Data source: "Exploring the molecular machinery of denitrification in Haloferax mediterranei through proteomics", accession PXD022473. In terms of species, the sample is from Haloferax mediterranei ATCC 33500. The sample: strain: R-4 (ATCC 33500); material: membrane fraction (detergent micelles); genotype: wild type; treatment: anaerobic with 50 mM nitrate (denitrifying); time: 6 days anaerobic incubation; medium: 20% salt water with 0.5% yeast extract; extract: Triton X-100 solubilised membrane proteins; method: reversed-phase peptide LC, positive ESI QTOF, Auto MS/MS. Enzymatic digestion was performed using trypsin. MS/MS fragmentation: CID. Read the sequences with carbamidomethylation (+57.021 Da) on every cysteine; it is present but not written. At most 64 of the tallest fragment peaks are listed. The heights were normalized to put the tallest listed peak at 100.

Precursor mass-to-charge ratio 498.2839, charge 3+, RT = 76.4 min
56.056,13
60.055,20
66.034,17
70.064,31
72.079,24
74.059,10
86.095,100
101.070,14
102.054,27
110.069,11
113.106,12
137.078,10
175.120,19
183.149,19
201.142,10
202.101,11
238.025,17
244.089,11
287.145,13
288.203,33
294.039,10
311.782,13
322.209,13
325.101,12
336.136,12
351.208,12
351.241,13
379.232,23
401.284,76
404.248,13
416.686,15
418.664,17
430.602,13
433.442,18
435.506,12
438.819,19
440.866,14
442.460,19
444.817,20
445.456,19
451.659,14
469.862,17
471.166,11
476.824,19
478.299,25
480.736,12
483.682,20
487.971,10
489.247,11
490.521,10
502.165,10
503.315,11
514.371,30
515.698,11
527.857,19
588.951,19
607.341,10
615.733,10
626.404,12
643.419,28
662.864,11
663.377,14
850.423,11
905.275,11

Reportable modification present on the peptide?
Modifications to report: none.

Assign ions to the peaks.
imm. P	70.064
imm. V	72.079
imm. L/I	86.095
imm. E	102.054
y1	175.120
y2	288.203
y5++	322.209
b4	379.232
y3	401.284
b5	478.299
y4	514.371
b6	607.341
y5	643.419
y11++	662.864
b8	850.423

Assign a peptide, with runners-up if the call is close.
APPLVEENEILLR
Match probability: 99%
Other possibilities: none found

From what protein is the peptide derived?
tRNA pseudouridine synthase Pus10 (pus10, I3R6A4), residues 96 to 108.

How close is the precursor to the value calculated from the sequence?
Calculation gives m/z 498.2838, hence an error of +0.1 ppm.